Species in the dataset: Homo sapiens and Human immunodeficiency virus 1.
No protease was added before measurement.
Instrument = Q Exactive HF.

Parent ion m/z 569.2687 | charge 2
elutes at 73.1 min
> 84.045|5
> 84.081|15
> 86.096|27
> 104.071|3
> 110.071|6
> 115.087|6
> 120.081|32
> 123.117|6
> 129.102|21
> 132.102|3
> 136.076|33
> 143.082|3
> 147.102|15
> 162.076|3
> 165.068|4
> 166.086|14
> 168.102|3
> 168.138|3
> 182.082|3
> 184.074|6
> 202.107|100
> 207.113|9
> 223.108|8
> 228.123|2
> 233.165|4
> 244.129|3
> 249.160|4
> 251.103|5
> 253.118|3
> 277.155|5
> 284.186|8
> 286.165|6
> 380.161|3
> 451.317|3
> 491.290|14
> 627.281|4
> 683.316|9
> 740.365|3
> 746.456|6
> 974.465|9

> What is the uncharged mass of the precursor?
Neutral mass = 2 × (m/z − 1.00728) = 1136.523 Da.

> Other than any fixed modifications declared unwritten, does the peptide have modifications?
None to report.

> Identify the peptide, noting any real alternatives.
* YSFLDKMSF [99%]

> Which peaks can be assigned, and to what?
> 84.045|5 [none]
> 84.081|15 [immonium K-NH3]
> 86.096|27 [immonium L/I]
> 104.071|3 [none]
> 110.071|6 [none]
> 115.087|6 [none]
> 120.081|32 [immonium F]
> 123.117|6 [none]
> 129.102|21 [none]
> 132.102|3 [none]
> 136.076|33 [immonium Y]
> 143.082|3 [none]
> 147.102|15 [none]
> 162.076|3 [none]
> 165.068|4 [none]
> 166.086|14 [y1]
> 168.102|3 [none]
> 168.138|3 [none]
> 182.082|3 [none]
> 184.074|6 [none]
> 202.107|100 [none]
> 207.113|9 [none]
> 223.108|8 [a2]
> 228.123|2 [none]
> 233.165|4 [none]
> 244.129|3 [none]
> 249.160|4 [none]
> 251.103|5 [b2]
> 253.118|3 [y2]
> 277.155|5 [none]
> 284.186|8 [none]
> 286.165|6 [none]
> 380.161|3 [b3-H2O]
> 451.317|3 [none]
> 491.290|14 [none]
> 627.281|4 [y5]
> 683.316|9 [none]
> 740.365|3 [y6]
> 746.456|6 [none]
> 974.465|9 [y8]

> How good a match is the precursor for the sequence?
theoretical_mz=569.2679; error=+1.4 ppm.

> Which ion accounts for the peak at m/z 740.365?
The ion observed at m/z 740.365 is y6. It represents the last 6 residues (LDKMSF), charge 1+.

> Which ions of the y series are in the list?
y1, y2, y5, y6 and y8.

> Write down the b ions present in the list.
b2.